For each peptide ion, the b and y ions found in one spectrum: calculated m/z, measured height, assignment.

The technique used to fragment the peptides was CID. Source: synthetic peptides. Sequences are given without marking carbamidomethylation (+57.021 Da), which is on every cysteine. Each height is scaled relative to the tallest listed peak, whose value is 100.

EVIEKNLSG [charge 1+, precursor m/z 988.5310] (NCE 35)
342.202	3	b3
390.198	2	y4
471.245	18	b4
518.293	18	y5
599.340	16	b5
647.336	24	y6
713.383	34	b6
760.420	19	y7
826.467	100	b7
859.488	5	y8
913.499	55	b8

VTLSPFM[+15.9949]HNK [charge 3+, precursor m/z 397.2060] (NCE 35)
201.123	11	b2
314.207	2	b3
438.705	12	y7(2+)
495.247	100	y8(2+)
545.771	40	y9(2+)

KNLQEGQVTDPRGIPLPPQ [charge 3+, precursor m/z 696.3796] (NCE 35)
244.129	5	y2
341.182	20	y3
487.793	1	y9(2+)
551.319	3	y5
613.330	1	b5
670.352	1	b6
683.857	4	b12(2+)
768.910	11	b14(2+)
873.979	100	b16(2+)
922.997	21	y17(2+)
971.031	4	b18(2+)
980.018	2	y18(2+)
1113.553	3	b10

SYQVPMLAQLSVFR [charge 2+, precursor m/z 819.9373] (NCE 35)
251.103	2	b2
322.187	3	y2
379.161	15	b3
421.256	6	y3
478.230	19	b4
508.288	8	y4
575.282	1	b5
581.326	4	y10(2+)
621.372	4	y5
630.860	3	y11(2+)
694.890	5	y12(2+)
706.323	4	b6
749.430	7	y6
776.421	2	y13(2+)
890.444	4	b8
933.552	4	y8
1018.503	3	b9
1064.592	2	y9
1131.587	5	b10
1161.645	100	y10
1218.619	5	b11
1260.713	7	y11
1317.687	2	b12

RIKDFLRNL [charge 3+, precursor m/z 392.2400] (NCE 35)
132.102	4	y1
199.647	4	b3(2+)
257.161	85	b4(2+)
258.169	19	y4(2+)
270.192	22	b2
330.695	56	b5(2+)
331.703	30	y5(2+)
398.287	52	b3
402.246	70	y3
465.288	15	b7(2+)
513.314	56	b4
515.330	100	y4
522.309	37	b8(2+)
662.398	48	y5
777.425	11	y6

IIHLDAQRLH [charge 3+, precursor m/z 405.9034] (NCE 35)
156.077	4	y1
182.621	3	b3(2+)
227.175	11	b2
269.161	2	y2
277.164	2	y4(2+)
312.682	22	y5(2+)
364.234	7	b3
370.196	3	y6(2+)
396.224	31	b7(2+)
425.262	2	y3
426.738	22	y7(2+)
474.275	5	b8(2+)
495.267	100	y8(2+)
530.817	6	b9(2+)
551.809	20	y9(2+)
592.345	6	b5
624.358	2	y5
663.382	1	b6
739.385	5	y6
852.469	2	y7